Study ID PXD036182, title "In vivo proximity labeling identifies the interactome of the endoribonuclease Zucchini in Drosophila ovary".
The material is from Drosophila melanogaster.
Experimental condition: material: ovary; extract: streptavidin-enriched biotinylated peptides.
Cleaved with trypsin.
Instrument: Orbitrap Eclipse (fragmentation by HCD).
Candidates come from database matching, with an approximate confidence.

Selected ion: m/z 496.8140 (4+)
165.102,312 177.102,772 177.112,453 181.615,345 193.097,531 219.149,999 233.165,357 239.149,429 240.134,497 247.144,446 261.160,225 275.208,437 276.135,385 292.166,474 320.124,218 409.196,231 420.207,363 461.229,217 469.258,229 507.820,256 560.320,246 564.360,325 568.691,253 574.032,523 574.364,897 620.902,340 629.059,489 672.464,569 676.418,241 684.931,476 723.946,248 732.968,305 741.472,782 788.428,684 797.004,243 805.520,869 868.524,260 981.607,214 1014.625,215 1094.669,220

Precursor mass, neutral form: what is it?
It is 1983.227 Da, since (m/z − 1.00728) × 4 gives that value.

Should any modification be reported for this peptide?
None.

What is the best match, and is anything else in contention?
* VFQKIQIILVRELEKK (prob. 0.99)

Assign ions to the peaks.
a2 219.149; b2 247.144; y2 275.208; y8^2+ 507.820; y9^2+ 564.360; y10^2+ 620.902; y15^3+ 629.059; y11-NH3^2+ 676.418; y11^2+ 684.931; y12^2+ 741.472; y13-NH3^2+ 797.004; y13^2+ 805.520; y8 1014.625

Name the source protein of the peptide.
Small ribosomal subunit protein eS7 (RpS7, Q9VA91), residues 69 to 84; the same sequence is also encoded elsewhere (other genes: 1).

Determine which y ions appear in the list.
y2, y8, y9, y10, y11, y12, y13 and y15.

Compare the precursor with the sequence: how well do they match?
Expected m/z 496.8134; deviation +1.2 ppm.